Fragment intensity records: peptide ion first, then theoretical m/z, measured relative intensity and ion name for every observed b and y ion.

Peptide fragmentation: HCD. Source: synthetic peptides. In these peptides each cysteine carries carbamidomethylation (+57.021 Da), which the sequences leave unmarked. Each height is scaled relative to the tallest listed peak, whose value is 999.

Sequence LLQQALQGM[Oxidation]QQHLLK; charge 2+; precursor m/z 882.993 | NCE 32
147.113 220 y1
227.175 390 b2
260.197 340 y2
355.234 579 b3
373.281 280 y3
483.293 290 b4
510.340 450 y4
549.790 30 y9++
554.330 589 b5
606.332 70 y10++
638.398 180 y5
641.850 90 y11++
667.414 170 b6
705.880 110 y12++
753.398 80 b13++
766.457 200 y6
769.909 140 y13++
795.472 70 b7
826.451 80 y14++
852.494 40 b8
913.492 120 y7
970.514 999 y8
999.529 30 b9
1098.572 529 y9
1211.656 679 y10
1282.694 599 y11
1392.705 80 b12
1410.752 170 y12
1505.789 50 b13
1538.811 60 y13

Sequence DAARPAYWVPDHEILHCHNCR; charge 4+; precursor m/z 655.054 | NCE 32
175.119 40 y1
187.071 30 b2
293.629 10 y4++
335.150 20 y2
373.185 30 b7++
373.645 40 y5++
414.210 50 b4
442.174 50 y6++
449.193 60 y3
459.208 110 y10+++
466.225 90 b8++
497.551 30 y11+++
498.716 20 y7++
515.759 30 b9++
529.902 360 y12+++
555.258 30 y8++
562.924 30 y13+++
564.285 20 b10++
582.299 70 b6
586.251 90 y4
619.779 80 y9++
688.309 370 y10++
745.363 500 b7
745.822 120 y11++
746.282 130 y5
754.849 50 b13++
794.349 999 y12++
811.048 10 y19+++
811.392 40 b14++
843.883 70 y13++
867.934 20 b15++
883.341 180 y6
931.442 519 b8
996.425 130 y7
1030.510 180 b9
1109.509 70 y8
1238.552 40 y9
1242.590 10 b11

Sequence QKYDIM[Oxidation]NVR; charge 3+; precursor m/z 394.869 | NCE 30
175.119 410 y1
257.161 70 b2
268.136 60 y4++
274.187 310 y2
324.679 50 y5++
388.230 999 y3
420.224 20 b3
527.771 70 y8++
535.266 619 y4
648.350 90 y5
763.377 120 y6
926.440 70 y7

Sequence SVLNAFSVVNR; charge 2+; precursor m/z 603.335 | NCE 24
175.119 50 y1
187.108 609 b2
289.162 130 y2
300.192 240 b3
388.230 210 y3
396.722 10 y7++
414.235 110 b4
453.743 50 y8++
485.272 260 b5
487.299 160 y4
510.285 450 y9++
559.819 20 y10++
574.331 659 y5
632.340 60 b6
719.372 10 b7
721.399 999 y6
792.436 549 y7
906.479 839 y8
1019.563 470 y9
1031.552 10 b10

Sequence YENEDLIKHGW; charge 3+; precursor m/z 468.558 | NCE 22
205.097 30 y1
262.119 50 y2
293.113 200 b2
320.682 20 y5++
377.224 90 y6++
399.178 30 y3
407.156 10 b3
434.737 30 y7++
499.259 50 y8++
527.273 80 y4
536.199 10 b4
556.280 999 y9++
571.777 10 b9++
600.288 30 b10++
620.801 649 y10++
640.357 60 y5
651.226 50 b5
753.441 20 y6
764.310 20 b6
868.468 30 y7

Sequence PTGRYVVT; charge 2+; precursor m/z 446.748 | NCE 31
120.066 340 y1
199.108 70 b2
219.134 100 y2
288.150 180 b5++
337.685 440 b6++
387.219 100 b7++
412.230 70 b4
575.294 220 b5
674.362 809 b6
694.388 470 y6
773.430 220 b7
795.436 999 y7

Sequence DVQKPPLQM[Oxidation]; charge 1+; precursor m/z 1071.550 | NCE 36
215.103 70 b2
294.112 30 y2
343.161 80 b3
407.196 10 y3
471.256 20 b4
504.249 90 y4
568.309 110 b5
601.301 999 y5
729.396 60 y6
778.446 20 b7
906.504 30 b8

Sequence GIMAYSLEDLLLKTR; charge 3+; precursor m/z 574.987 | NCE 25
171.113 170 b2
276.167 30 y2
302.153 150 b3
372.261 10 y6++
373.190 70 b4
404.262 30 y3
494.295 40 y8++
517.346 40 y4
536.254 10 b5
550.837 80 y9++
594.353 360 y10++
630.430 30 y5
675.885 819 y11++
711.404 789 y12++
743.514 20 y6
776.924 999 y13++
858.541 30 y7
987.583 40 y8
1100.667 10 y9
1187.699 20 y10

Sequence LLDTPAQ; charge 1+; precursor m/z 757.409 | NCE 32
147.076 310 y1
218.114 210 y2
227.175 110 b2
315.166 999 y3
342.202 100 b3
416.214 130 y4
443.250 80 b4

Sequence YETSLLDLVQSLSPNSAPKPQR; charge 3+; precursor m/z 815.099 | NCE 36
175.119 230 y1
293.113 629 b2
392.227 20 y7++
394.161 100 b3
400.230 529 y3
449.249 30 y8++
481.193 30 b4
497.775 250 y9++
528.325 50 y4
541.291 130 y10++
594.277 30 b5
597.833 20 y11++
625.378 679 y5
641.349 100 y12++
696.415 180 y6
705.378 80 y13++
754.913 50 y14++
783.447 160 y7
811.455 20 y15++
868.968 40 y16++
897.490 100 y8
994.543 999 y9
1034.540 30 b9
1076.092 40 y20++
1081.575 679 y10
1194.659 240 y11
1281.691 410 y12
1409.750 280 y13
1508.818 60 y14

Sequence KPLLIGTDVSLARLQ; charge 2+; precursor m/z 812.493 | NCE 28
147.076 500 y1
226.155 166 b2
339.239 333 b3
452.323 500 b4
565.407 666 b5
682.917 166 b13++
748.446 500 y14++
786.483 333 y7
1002.558 166 y9
1059.579 999 y10
1172.663 666 y11
1285.747 166 y12